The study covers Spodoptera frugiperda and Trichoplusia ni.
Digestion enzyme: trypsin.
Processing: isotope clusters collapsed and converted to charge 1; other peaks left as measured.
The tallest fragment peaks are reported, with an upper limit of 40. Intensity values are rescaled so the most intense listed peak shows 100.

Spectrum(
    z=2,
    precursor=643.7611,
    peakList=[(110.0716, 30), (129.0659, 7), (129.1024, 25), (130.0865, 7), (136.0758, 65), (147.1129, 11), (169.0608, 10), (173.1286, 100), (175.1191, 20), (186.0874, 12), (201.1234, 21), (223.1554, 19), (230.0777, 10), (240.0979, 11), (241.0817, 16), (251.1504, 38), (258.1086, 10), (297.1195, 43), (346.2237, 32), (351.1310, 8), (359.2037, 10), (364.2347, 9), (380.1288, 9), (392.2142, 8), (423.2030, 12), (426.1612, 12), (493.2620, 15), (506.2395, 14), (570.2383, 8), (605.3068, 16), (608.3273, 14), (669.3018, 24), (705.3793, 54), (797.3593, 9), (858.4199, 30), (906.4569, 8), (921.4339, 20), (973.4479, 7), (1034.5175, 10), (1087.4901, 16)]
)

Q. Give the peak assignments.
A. 136.0758 (immonium Y), 297.1195 (b3), 669.3018 (y5-CH4SO), 175.1191 (y1), 506.2395 (y4-CH4SO), 423.2030 (y3), 426.1612 (b4), 359.2037 (y3-CH4SO), 169.0608 (b2), 797.3593 (y6-CH4SO), 570.2383 (y4)

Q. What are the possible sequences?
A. (-17.03)-QGQEQYM(+15.99)TM(+15.99)R
Match confidence: near certain

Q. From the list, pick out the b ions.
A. b2, b3 and b4.

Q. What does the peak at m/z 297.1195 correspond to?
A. That's b3 at m/z 297.1195, in other words the first 3 residues (QGQ), charge 1+.